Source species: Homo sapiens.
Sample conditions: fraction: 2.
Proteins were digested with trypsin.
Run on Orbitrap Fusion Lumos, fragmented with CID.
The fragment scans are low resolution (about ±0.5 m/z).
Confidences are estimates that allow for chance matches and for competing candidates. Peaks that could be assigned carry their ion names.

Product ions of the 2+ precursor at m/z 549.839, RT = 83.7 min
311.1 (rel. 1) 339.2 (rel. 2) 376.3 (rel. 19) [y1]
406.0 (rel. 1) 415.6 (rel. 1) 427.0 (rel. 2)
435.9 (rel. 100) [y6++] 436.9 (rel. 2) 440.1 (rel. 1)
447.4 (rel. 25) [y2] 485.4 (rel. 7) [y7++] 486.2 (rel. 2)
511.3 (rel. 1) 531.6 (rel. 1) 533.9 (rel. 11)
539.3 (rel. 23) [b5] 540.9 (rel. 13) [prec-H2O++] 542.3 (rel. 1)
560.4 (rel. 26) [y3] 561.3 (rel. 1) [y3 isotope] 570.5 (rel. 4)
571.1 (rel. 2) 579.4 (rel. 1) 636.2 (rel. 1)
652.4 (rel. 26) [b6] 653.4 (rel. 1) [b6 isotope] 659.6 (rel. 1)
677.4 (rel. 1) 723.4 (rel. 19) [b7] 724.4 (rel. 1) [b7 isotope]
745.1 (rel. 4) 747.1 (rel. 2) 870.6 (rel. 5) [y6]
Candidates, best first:
#1 (ac)-SVPNVLAK(tmt) (confidence 99%)
Formula: C47[13C]4H88N11[15N]O14
Intensity explained: 86%
Neutral mass: 1097.663 Da